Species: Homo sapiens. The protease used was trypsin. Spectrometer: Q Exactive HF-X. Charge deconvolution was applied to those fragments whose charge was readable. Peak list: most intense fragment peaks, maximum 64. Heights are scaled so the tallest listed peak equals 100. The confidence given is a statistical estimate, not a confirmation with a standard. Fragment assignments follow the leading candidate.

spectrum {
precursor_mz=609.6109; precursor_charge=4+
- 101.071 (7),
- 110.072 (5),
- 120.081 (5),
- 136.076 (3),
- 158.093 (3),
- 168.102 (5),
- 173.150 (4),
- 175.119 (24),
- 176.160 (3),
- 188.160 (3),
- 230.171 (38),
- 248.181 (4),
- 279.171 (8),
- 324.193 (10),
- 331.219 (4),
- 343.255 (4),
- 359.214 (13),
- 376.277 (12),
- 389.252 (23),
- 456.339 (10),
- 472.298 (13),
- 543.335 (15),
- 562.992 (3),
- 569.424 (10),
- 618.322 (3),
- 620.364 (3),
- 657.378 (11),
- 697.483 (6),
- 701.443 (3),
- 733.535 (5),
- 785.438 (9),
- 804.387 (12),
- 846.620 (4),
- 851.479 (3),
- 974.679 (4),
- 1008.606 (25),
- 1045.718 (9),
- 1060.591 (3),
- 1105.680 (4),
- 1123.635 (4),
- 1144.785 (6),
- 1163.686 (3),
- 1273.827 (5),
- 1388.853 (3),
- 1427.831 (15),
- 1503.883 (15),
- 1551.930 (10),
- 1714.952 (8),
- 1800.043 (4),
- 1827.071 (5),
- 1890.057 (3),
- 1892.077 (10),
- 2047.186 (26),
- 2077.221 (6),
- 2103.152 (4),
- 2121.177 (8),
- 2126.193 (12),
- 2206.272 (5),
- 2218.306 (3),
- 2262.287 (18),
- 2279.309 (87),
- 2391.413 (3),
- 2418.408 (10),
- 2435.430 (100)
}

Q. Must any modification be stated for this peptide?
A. Yes. Modification list: a TMT 6/10/11-plex tag on the N-terminus, a TMT 6/10/11-plex tag on K8 and a TMT 6/10/11-plex tag on K11.

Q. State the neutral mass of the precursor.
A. Neutral mass = 4 × (m/z − 1.00728) = 2434.414 Da.

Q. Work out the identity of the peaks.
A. 101.071: immonium Q | 120.081: immonium F | 158.093: y1-NH3 | 175.119: y1 | 230.171: intact tag | 331.219: a1 | 359.214: b1 | 389.252: y3 | 472.298: b2 | 543.335: b3 | 620.364: int(K(tmt)DF) | 657.378: b4 | 785.438: b5 | 1008.606: y6 | 1123.635: y7 | 1427.831: b9 | 1551.930: y9 | 2047.186: b12 | 2077.221: y14 | 2435.430: precursor

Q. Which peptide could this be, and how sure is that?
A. {"(tmt)-ELANQVAK(tmt)DFK(tmt)DITR": "near certain, 99%"}

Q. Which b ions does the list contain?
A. b1, b2, b3, b4, b5, b9 and b12.

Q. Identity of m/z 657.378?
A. The peak at m/z 657.378 is the ion b4, which here means the first 4 residues (ELAN), charge 1+.

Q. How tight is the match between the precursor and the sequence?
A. Calculated m/z: 609.6111; error: -0.3 ppm.